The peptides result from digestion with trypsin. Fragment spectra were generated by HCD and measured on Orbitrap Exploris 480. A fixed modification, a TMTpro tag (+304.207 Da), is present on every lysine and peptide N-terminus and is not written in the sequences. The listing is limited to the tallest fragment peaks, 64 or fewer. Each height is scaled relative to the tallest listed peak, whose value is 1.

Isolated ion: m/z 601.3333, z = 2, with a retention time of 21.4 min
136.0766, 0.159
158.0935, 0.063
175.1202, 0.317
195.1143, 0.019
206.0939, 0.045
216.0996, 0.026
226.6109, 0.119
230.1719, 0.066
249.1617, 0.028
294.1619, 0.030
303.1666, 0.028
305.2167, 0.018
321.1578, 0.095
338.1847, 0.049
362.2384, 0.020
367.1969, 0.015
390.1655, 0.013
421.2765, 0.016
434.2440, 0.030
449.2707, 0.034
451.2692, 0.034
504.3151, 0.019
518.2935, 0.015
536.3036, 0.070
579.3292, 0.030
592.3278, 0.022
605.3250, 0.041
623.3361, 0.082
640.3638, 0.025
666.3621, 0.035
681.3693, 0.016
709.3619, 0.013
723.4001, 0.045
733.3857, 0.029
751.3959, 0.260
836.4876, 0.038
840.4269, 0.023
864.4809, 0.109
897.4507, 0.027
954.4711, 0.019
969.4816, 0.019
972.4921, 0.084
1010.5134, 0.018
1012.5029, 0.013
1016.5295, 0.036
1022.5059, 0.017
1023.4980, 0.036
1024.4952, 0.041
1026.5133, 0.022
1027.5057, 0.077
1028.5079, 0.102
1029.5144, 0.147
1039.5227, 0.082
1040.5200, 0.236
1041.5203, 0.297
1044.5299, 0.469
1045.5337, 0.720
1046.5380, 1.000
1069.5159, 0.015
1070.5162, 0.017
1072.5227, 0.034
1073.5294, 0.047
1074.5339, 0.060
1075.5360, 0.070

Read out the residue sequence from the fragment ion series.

The neutral mass is 1200.652 Da for the 2+ precursor at m/z 601.3333.

y series, read from the C-terminus, starting from water plus a proton (19.018):
y1 175.1202: +156.1024 = R
y2 338.1847: +163.0645 = Y
y3 451.2692: +113.0845 = L/I
y4 579.3292: +128.0600 = Q
y5 666.3621: +87.0329 = S
y7 840.4269: +174.0648 = possibly A + C, or S + S (order not shown)
From the last y ion to the whole peptide (MH+): 361.23 = G with the terminal +304.21

For the b series, read from the N-terminus and start from a proton (1.007):
b1 362.2384: +361.2311 = G with the terminal +304.21
b2 449.2707: +87.0323 = S
b3 536.3036: +87.0329 = S
b4 623.3361: +87.0325 = S
b5 751.3959: +128.0598 = Q
b6 864.4809: +113.0850 = L/I
Gap between the last b ion and the whole peptide (MH+, less water): 319.17 = possibly R + Y (order not shown)

The peptide matched here is GSSSQLYR; its mass is calculated as 1200.642 Da. These steps cannot tell L from I.

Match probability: 0.99
Peak labels:
- 136.08: immonium Y
- 158.09: y1-17
- 175.12: y1
- 305.22: cleaved tag
- 321.16: y2-17
- 338.18: y2
- 362.24: b1
- 390.17: internal SSSQ
- 421.28: a2
- 434.24: y3-17
- 449.27: b2
- 451.27: y3
- 518.29: b3-18
- 536.30: b3
- 579.33: y4
- 592.33: p-18^2
- 605.33: b4-18
- 623.34: b4
- 666.36: y5
- 723.40: a5
- 733.39: b5-18
- 751.40: b5
- 836.49: a6
- 840.43: y7
- 864.48: b6
- 1010.51: b7-17